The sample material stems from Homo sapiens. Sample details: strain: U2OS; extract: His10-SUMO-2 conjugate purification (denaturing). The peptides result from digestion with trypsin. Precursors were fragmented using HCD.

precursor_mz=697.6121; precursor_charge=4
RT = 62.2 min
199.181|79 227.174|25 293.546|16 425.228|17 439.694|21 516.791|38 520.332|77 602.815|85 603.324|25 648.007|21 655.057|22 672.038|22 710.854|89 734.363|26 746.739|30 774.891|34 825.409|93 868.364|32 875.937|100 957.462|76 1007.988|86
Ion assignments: a2+ at 199.181, b2+ at 227.174, y8++ at 516.791, y10++ at 602.815, y12++ at 710.854, y13++ at 774.891, y14++ at 825.409, y15++ at 875.937, y16++ at 957.462, y17++ at 1007.988
Putative peptide: ILANTFITYTTQTDGDTRELERTK
Probability: 0.90
Mods: none; Elemental formula: C120H195N33O43; Error: +3.8 ppm; Share of listed intensity explained: 69%; Measured neutral mass: 2786.419 Da; Residues whose order the peaks leave open: A3-I7, T13-D14, G15-D16, T17-K24